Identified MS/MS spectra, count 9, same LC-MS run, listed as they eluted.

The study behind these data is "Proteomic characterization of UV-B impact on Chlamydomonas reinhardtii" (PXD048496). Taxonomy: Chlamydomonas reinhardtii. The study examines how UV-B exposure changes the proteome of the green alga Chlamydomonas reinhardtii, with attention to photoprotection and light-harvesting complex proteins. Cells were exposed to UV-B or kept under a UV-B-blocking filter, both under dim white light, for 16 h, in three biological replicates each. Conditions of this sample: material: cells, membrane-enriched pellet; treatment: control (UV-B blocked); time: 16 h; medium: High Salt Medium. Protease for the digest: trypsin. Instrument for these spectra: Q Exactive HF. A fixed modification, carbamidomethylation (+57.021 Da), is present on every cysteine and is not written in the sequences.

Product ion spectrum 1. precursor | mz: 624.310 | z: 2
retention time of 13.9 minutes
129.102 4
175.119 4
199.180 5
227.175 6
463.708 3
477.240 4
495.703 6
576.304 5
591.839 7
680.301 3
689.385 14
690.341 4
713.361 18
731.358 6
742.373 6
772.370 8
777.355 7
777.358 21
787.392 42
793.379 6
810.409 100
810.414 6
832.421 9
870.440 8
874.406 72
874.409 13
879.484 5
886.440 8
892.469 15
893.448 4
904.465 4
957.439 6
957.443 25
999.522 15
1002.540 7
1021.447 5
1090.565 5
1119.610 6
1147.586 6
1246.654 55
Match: LIM[Oxidation]PPM[Oxidation]TQER
Posterior probability: 90%
Calculated mass: 1246.6050 Da | Precursor neutral mass: 1246.605 Da
Ions assigned:
175.119,y1 +R
680.301,y5
777.355,y6 +P
874.409,y7 +P
1021.447,y8 +M[Oxidation]
227.175,b2 +LI
713.361,y6-CH4SO
810.409,y7-CH4SO
957.443,y8-CH4SO
199.180,a2

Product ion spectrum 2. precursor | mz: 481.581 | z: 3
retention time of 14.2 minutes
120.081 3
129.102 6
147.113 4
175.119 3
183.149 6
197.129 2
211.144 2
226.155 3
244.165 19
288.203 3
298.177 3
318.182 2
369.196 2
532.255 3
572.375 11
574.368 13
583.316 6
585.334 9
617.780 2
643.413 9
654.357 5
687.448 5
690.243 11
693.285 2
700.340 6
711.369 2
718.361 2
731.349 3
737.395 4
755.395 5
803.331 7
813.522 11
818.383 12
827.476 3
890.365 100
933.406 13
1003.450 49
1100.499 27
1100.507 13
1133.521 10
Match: VPISICEERDPK
Posterior probability: 90%
Calculated mass: 1441.7235 Da | Precursor neutral mass: 1441.721 Da
Ions assigned:
147.113,y1 +K
244.165,y2 +P
933.406,y7
1133.521,y9 +SI
197.129,b2 +VP
129.102,y1-H2O
226.155,y2-H2O

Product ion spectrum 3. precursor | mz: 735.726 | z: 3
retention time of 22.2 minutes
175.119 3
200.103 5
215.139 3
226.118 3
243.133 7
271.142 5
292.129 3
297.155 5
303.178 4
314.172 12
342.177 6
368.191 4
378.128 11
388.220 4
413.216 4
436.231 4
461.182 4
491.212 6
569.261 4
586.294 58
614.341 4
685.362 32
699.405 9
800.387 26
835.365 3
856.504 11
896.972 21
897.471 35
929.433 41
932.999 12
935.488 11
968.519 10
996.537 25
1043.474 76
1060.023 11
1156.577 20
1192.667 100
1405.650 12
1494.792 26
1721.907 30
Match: AGAAAAAGGIGSSAPVPRPQEELK
Posterior probability: 90%
Calculated mass: 2204.1549 Da | Precursor neutral mass: 2204.156 Da
Ions assigned:
996.537,y8
1192.667,y10 +PV
1494.792,y14
1721.907,y17 +GGI
896.972,y18²⁺ +A
200.103,b3 +AGA
271.142,b4 +A
342.177,b5 +A
413.216,b6 +A
897.471,y18²⁺+i

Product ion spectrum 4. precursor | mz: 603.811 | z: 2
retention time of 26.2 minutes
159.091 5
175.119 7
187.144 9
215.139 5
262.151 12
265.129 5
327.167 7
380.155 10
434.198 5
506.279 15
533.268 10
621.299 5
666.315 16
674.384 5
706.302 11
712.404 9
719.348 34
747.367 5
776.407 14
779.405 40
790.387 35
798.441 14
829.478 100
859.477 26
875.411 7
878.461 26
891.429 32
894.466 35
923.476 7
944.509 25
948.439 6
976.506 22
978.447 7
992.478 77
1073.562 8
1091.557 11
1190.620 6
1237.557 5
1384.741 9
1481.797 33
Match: TLTTAWVGDSR
Posterior probability: 99%
Calculated mass: 1205.6041 Da | Precursor neutral mass: 1205.607 Da
Ions assigned:
175.119,y1 +R
262.151,y2 +S
434.198,y4 +GD
533.268,y5 +V
719.348,y6 +W
790.387,y7 +A
891.429,y8 +T
992.478,y9 +T
215.139,b2 +TL
187.144,a2
159.091,immonium W

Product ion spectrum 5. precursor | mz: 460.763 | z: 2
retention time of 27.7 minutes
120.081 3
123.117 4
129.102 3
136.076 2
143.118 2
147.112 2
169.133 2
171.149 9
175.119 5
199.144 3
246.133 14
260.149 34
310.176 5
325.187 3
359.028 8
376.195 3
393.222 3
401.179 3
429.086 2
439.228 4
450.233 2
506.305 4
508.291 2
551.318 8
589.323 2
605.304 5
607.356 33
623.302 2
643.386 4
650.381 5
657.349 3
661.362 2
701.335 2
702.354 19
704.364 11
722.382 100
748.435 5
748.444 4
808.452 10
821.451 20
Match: VVDTLFAR
Posterior probability: 99%
Calculated mass: 919.5127 Da | Precursor neutral mass: 919.511 Da
Ions assigned:
175.119,y1 +R
393.222,y3 +FA
506.305,y4 +L
607.356,y5 +T
722.382,y6 +D
821.451,y7 +V
199.144,b2 +VV
376.195,y3-NH3
171.149,a2
120.081,immonium F

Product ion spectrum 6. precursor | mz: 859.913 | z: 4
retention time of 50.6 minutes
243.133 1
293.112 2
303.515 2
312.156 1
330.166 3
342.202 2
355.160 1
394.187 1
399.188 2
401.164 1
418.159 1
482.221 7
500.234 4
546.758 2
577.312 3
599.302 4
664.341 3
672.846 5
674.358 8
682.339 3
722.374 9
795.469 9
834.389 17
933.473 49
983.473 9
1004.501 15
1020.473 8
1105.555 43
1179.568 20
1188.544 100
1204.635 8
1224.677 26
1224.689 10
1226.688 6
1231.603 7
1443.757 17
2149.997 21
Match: LSAEAGHTVEHVLVYENDNAVPAADCPFTPGR
Posterior probability: 90%
Calculated mass: 3435.6154 Da | Precursor neutral mass: 3435.623 Da
Ions assigned:
577.312,y5
674.358,y6 +P
834.389,y7 +C
1188.544,y11
1231.603,b12
672.846,b13²⁺ +L
1443.757,b14 +V
722.374,b14²⁺
2149.997,b20
293.112,internal-YE
312.156,internal-TVE-H2O
330.166,internal-TVE
355.160,internal-PAAD

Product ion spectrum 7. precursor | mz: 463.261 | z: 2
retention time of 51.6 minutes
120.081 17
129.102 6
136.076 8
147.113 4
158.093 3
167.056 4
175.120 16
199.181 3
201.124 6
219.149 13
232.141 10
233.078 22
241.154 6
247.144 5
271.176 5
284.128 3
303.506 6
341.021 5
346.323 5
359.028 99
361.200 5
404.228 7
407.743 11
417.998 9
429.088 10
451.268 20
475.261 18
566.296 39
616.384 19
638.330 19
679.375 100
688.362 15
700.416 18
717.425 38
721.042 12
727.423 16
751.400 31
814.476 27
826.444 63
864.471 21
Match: VFLDYLR
Posterior probability: 99%
Calculated mass: 924.5069 Da | Precursor neutral mass: 924.507 Da
Ions assigned:
175.120,y1 +R
451.268,y3 +YL
566.296,y4 +D
679.375,y5 +L
826.444,y6 +F
247.144,b2 +VF
475.261,b4 +LD
638.330,b5 +Y
751.400,b6 +L
158.093,y1-NH3
271.176,y2-NH3
219.149,a2
120.081,immonium F
136.076,immonium Y

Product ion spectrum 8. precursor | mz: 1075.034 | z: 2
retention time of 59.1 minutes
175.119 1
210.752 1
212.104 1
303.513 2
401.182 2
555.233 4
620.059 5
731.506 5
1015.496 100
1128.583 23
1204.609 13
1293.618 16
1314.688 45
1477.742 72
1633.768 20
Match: ELDSAGVYSVLPQEGVCVAR
Posterior probability: 90%
Calculated mass: 2148.0521 Da | Precursor neutral mass: 2148.053 Da
Ions assigned:
175.119,y1 +R
1015.496,y9
1128.583,y10 +L
1314.688,y12 +SV
1477.742,y13 +Y
555.233,b6-H2O

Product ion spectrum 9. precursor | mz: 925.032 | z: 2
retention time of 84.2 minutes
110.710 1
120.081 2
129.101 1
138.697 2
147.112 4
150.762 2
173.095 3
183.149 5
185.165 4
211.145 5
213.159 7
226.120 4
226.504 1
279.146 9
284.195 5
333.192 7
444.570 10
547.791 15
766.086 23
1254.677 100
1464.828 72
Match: VIATPLPAGAVLQDAVWK
Posterior probability: 90%
Calculated mass: 1848.0509 Da | Precursor neutral mass: 1848.049 Da
Ions assigned:
147.112,y1 +K
333.192,y2 +W
1254.677,y12
1464.828,y14 +PL
213.159,b2 +VI
284.195,b3 +A
129.101,y1-H2O
185.165,a2
183.149,internal-PL-CO
211.145,internal-PL
226.120,internal-PAG